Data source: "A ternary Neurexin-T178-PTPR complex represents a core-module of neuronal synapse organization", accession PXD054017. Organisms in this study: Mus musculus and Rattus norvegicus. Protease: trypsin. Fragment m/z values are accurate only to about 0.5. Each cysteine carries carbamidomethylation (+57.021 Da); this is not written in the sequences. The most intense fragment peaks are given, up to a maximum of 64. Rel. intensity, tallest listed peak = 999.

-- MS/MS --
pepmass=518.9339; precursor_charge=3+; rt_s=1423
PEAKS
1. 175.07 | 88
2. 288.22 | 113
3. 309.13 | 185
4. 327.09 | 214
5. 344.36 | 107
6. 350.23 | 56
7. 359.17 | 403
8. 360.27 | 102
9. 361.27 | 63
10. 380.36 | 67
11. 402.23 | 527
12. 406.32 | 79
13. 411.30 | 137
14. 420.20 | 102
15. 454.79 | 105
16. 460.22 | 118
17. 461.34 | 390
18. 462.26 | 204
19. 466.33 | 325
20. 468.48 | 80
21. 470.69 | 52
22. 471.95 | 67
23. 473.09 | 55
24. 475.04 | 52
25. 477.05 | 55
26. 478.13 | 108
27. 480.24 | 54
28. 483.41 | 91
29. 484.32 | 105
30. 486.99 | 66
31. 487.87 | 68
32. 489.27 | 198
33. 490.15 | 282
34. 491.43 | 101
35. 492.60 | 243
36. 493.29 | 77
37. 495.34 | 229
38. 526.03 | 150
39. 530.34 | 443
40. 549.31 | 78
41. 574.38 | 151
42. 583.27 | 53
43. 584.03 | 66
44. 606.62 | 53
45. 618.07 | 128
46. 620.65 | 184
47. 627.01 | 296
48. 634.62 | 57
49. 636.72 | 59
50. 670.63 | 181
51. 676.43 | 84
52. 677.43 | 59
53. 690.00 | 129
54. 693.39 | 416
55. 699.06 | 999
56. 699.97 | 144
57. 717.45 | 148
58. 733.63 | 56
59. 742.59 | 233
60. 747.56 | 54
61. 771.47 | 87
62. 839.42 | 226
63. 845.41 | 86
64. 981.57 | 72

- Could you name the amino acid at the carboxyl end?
  Arginine (R)

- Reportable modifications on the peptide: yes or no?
  No, nothing to report.

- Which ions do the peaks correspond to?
  175.07	y1 +R
461.34	y4 +TGK
574.38	y5 +L
526.03	y10^2
583.27	y11^2 +D
670.63	y13^2 +SS
699.06	y14^2 +G
466.33	y14^3
742.59	y15^2 +S
981.57	b11
491.43	b11^2
618.07	b14-H2O^2 or y12-H2O^2
627.01	y12^2 or b14^2

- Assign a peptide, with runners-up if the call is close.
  {"ASGSSDKGGSFLTGKR": "99%"}